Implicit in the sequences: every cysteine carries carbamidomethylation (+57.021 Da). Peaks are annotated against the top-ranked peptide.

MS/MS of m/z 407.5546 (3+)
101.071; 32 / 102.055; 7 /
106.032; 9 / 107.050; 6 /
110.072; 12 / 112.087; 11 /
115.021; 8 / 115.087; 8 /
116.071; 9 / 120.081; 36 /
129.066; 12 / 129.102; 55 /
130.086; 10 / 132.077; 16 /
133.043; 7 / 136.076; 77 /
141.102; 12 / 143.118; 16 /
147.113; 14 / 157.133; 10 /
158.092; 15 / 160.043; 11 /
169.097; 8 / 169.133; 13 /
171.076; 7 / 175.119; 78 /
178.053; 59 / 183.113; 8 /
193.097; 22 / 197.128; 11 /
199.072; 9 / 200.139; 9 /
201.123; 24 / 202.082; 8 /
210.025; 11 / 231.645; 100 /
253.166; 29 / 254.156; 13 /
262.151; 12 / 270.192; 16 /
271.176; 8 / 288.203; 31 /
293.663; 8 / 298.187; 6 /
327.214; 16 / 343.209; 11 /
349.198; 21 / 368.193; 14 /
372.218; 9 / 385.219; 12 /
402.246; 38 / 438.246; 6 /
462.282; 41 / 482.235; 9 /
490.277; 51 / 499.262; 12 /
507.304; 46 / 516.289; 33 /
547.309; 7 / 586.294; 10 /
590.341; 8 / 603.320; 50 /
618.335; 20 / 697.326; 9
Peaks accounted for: 175.119 -> y1, 136.076 -> immonium Y, 490.277 -> b4, 603.320 -> y5, 462.282 -> a4, 402.246 -> y3, 516.289 -> y4, 101.071 -> immonium Q, 288.203 -> y2, 253.166 -> b2-NH3, 618.335 -> b5, 270.192 -> b2, 327.214 -> b3, 158.092 -> y1-NH3, 499.262 -> y4-NH3, 385.219 -> y3-NH3, 112.087 -> immonium R-NH3, 586.294 -> y5-NH3, 590.341 -> a5, 271.176 -> y2-NH3
Proposed sequence: LRGYQSNNLR
How sure: near certain, 99%
PTMs: none
Precursor error: -0.2 ppm
Share of listed intensity explained: 45%
Bonds covered: 8 of 9
Residues the ladder does not order: L1-R2

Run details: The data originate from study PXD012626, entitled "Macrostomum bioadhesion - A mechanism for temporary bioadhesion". Sampled organism(s): Macrostomum lignano. Sample details: strain: DV1; material: adhesive footprints. enzyme=trypsin. For these measurements the instrument was Q Exactive and fragmentation was done by HCD.